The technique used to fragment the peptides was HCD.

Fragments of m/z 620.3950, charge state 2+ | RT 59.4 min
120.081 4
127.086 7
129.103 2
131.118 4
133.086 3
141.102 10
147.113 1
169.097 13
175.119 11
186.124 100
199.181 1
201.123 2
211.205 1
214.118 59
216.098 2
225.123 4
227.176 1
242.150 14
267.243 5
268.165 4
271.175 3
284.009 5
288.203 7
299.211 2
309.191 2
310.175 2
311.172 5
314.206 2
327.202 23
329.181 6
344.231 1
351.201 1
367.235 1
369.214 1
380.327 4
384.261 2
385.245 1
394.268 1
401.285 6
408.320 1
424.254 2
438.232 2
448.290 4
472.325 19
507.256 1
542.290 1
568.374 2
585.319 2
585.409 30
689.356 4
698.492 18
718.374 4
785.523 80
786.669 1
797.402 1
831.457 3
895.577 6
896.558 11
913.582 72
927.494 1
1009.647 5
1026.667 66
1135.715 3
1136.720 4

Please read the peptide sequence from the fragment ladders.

The neutral mass calculated from the precursor m/z 620.3950 and charge 2+ is 1238.775 Da.

y series, read from the C-terminus, beginning at water plus a proton (19.018):
y1 175.119: +156.101 = R
y2 288.203: +113.084 = L/I
y3 401.285: +113.082 = L/I
y4 472.325: +71.040 = A
y5 585.409: +113.084 = L/I
y6 698.492: +113.083 = L/I
y7 785.523: +87.031 = S
y8 913.582: +128.059 = Q
y9 1026.667: +113.085 = L/I
Difference between MH+ and the last y ion: 213.12 = a gap that could be G + R, or N + V

The b-ion series, read from the N-terminus, with a start of 1.007 (one proton):
b2 214.118: +213.111 = a gap that could be G + R, or N + V
b3 327.202: +113.084 = L/I
b5 542.290: +215.088 = a gap that could be N + T, or Q + S

From these steps alone: [213.111 Da]LQSLLALLR. L stands for leucine or isoleucine, which have the same mass.

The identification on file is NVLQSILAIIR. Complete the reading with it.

213.111 = NV (calculated 213.111)
Peptide mass: 1238.771 Da (calculated).

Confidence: 0.99
Fragment annotation: 186.124 is a2, 785.523 is y7, 913.582 is y8, 1026.667 is y9, 214.118 is b2, 585.409 is y5, 327.202 is b3, 472.325 is y4, 698.492 is y6, 242.150 is LQ internal, 175.119 is y1, 896.558 is y8-NH3, 288.203 is y2, 401.285 is y3, 895.577 is y8-H2O, 329.181 is LQS internal, 311.172 is LQS-H2O internal, 1009.647 is y9-NH3, 448.290 is y8-H2O^2+, 271.175 is y2-NH3, 310.175 is b3-NH3, 314.206 is SIL internal, 201.123 is SI internal, 309.191 is b3-H2O, 299.211 is a3, 438.232 is b4-NH3, 384.261 is y3-NH3, 216.098 is QS internal, 199.181 is IL-CO internal, 542.290 is b5, 385.245 is SILA internal, 227.176 is IL internal